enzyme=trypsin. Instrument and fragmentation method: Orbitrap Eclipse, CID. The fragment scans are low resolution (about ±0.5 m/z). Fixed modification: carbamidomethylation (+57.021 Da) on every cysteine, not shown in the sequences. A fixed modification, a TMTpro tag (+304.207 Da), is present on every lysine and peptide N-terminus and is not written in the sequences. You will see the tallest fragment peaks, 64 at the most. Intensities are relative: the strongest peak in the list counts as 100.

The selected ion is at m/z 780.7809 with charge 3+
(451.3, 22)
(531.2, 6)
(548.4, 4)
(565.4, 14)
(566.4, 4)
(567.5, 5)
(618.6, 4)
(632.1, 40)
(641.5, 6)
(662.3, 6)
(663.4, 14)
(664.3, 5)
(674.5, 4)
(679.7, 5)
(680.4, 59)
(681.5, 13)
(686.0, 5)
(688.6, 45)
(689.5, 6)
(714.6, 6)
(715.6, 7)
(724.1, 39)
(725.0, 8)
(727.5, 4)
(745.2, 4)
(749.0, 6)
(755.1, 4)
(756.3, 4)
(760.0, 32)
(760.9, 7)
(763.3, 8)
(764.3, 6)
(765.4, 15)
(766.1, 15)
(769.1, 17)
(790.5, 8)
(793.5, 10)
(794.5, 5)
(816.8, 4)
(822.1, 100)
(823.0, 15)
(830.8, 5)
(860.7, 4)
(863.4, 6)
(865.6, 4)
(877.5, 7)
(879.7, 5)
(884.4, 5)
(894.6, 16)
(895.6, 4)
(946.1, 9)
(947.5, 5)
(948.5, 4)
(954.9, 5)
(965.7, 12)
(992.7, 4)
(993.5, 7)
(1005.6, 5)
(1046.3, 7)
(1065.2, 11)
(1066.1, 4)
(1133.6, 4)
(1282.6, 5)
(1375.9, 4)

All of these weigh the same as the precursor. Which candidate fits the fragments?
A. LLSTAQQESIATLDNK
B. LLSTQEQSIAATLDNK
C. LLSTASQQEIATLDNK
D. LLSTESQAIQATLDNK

Which one? C, LLSTASQQEIATLDNK. Matching the b and y ions to the spectrum gives 11 for A, 9 for B, 13 for C and 9 for D.

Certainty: firm, 99%
Peak annotations:
451.3: y1
565.4: y2
680.4: y3
793.5: y4
894.6: y5
965.7: y6
618.6: b3
790.5: b5
1005.6: b7
1133.6: b8
567.5: b8^2
632.1: b9^2
1375.9: b10
688.6: b10^2
724.1: b11^2
548.4: y2-NH3
663.4: y3-NH3
765.4: b12-H2O^2
822.1: b13-H2O^2
566.4: y2 iso1
664.3: y3-NH3 iso1
681.5: y3 iso1
794.5: y4 iso1
895.6: y5 iso1